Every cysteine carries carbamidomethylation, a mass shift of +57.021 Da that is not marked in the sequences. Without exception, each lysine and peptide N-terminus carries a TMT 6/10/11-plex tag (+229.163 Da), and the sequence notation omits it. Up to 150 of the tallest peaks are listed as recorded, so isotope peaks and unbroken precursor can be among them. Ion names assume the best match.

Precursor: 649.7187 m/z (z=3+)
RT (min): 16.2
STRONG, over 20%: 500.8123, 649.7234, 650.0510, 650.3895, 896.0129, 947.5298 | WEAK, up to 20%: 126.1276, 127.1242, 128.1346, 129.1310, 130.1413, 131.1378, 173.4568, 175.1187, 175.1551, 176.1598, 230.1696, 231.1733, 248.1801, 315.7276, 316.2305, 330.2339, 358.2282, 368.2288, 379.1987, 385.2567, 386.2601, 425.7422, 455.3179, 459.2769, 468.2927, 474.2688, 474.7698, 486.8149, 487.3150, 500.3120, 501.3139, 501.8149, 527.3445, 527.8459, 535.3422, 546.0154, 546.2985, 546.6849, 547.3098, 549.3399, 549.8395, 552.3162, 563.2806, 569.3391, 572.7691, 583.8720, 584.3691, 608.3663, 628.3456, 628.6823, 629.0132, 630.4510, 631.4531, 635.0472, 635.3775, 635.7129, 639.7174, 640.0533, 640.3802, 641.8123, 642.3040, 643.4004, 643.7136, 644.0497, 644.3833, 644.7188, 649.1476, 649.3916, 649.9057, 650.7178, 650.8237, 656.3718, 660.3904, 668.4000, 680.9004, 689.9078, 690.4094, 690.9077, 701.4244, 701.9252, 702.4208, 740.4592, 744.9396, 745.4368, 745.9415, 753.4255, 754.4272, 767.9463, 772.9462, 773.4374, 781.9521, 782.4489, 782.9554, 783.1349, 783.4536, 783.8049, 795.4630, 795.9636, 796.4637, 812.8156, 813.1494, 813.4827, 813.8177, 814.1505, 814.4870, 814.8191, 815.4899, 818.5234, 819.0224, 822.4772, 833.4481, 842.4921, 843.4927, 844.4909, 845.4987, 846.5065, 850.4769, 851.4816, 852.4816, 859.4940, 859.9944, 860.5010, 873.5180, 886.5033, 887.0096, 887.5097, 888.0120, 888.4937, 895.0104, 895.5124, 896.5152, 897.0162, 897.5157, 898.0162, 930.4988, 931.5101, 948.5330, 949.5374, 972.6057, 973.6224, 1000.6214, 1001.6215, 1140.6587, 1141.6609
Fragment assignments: reporter at 126.13; reporter at 127.12; reporter at 128.13; reporter at 129.13; reporter at 130.14; reporter at 131.14; y1 at 175.12; intact tag at 230.17; intact tag 13C at 231.17; a1 at 330.23; b1 at 358.23; y3-NH3 at 368.23; PPPS internal at 379.20; y3 at 385.26; y8^2+ at 425.74; PK internal at 455.32; b2 at 459.28; y9^2+ at 474.27; y9^2+ 13C at 474.77; b5^2+ at 500.81; b5^2+ 13C at 501.31; b5^2+ 13C2 at 501.81; b6^2+ at 549.34; b6^2+ 13C at 549.84; y5-NH3 at 552.32; PPPSPS internal at 563.28; y5 at 569.34; TSPK internal at 643.40; precursor-H2O^3+ at 643.71; precursor-H2O^3+ 13C at 644.05; precursor-H2O^3+ 13C2 at 644.38; precursor-H2O^3+ 13C3 at 644.72; y6 at 656.37; b9-H2O^2+ at 680.90; b9^2+ at 689.91; b9^2+ 13C at 690.41; b9^2+ 13C2 at 690.91; y11^2+ at 701.42; y11^2+ 13C at 701.93; y11^2+ 13C2 at 702.42; y12^2+ at 744.94; y12^2+ 13C at 745.44; y12^2+ 13C2 at 745.94; y7 at 753.43; y7 13C at 754.43; b11-H2O^2+ at 772.95; b11-NH3^2+ at 773.44; b11^2+ at 781.95; b11^2+ 13C at 782.45; b11^2+ 13C2 at 782.96; b11^2+ 13C3 at 783.45; y13^2+ at 795.46; y13^2+ 13C at 795.96; y13^2+ 13C2 at 796.46; y8-NH3 at 833.45; y8 at 850.48; y8 13C at 851.48; y8 13C2 at 852.48; b13^2+ at 887.01; b13^2+ 13C at 887.51; b13^2+ 13C2 at 888.01; y9-NH3 at 930.50; y9-NH3 13C at 931.51; y9 at 947.53; y9 13C at 948.53; y9 13C2 at 949.54; b5 at 1000.62; b5 13C at 1001.62
Proposed peptides:
- QTSPKPPPSPSPLR (99%)
Theoretical neutral mass: 1946.1355 Da
Precursor mass error: -0.6 ppm
Share of listed intensity explained: 37%
Bond coverage: 10 of 13
Order not shown by the fragments: P4-K5, P10-S11, P12-L13

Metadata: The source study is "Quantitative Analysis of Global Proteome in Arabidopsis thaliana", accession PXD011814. Source organism: Arabidopsis thaliana. Sample details: material: seedling. Proteolytic enzyme: trypsin. Fragmentation by HCD; spectra measured on Q Exactive.